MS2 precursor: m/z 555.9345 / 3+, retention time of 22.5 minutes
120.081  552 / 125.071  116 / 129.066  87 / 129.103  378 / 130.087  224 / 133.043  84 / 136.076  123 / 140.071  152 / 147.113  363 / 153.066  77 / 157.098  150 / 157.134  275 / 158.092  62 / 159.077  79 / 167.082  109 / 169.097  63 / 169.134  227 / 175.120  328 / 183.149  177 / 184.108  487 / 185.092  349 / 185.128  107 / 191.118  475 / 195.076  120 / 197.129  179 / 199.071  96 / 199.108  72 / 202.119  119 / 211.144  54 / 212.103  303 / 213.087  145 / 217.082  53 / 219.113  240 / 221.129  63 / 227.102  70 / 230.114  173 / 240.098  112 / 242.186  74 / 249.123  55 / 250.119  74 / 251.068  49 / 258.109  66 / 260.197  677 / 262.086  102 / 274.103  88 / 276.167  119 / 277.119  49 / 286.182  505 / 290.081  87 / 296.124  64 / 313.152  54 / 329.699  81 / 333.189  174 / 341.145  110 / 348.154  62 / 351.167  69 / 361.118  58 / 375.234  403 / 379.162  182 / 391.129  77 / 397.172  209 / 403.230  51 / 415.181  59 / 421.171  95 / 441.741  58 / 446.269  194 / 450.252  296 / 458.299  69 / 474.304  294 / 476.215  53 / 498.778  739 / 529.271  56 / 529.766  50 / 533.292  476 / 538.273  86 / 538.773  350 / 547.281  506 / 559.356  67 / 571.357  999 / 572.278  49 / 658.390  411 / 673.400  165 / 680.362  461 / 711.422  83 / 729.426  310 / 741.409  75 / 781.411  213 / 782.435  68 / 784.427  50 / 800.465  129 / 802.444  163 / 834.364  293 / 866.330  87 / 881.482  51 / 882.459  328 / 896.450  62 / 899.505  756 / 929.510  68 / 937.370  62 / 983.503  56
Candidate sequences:
1. AFEQTC(+57.02)EAASPVVTR (99%)
Formula: C70H112N20O25S; Monoisotopic mass: 1664.7828 Da; Backbone bonds with an ion: 12 of 14; Protein match: Lipoprotein (MXAN_6658, Q1CXU8); Species: Myxococcus xanthus; Measured neutral mass: 1664.782 Da
Identified fragments:
ion	m/z
F immonium	120.081
C(cam) immonium	133.043
y1-NH3	158.092
y1	175.120
a2	191.118
b2	219.113
y2	276.167
y5^2+	286.182
y6^2+	329.699
b3	348.154
int. C(+57.02)EA	361.118
y3	375.234
int. TC(+57.02)E	391.129
y4	474.304
b4	476.215
y5	571.357
y6	658.390
y7-H2O	711.422
y7	729.426
y8	800.465
b7	866.330
y9	929.510
b8	937.370
Probably mixed in: QTTTFSADLK (2+), giving y1 147.113, b2 230.114, y2 260.197, y5 533.292, y6 680.362, y7 781.411, y8 882.459, y9 983.503

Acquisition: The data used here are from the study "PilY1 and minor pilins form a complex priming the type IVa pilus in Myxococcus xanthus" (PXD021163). The material is from Myxococcus xanthus DK 1622. The sample: strain: DK1622 derivative. Enzyme: trypsin. Measured on Q Exactive.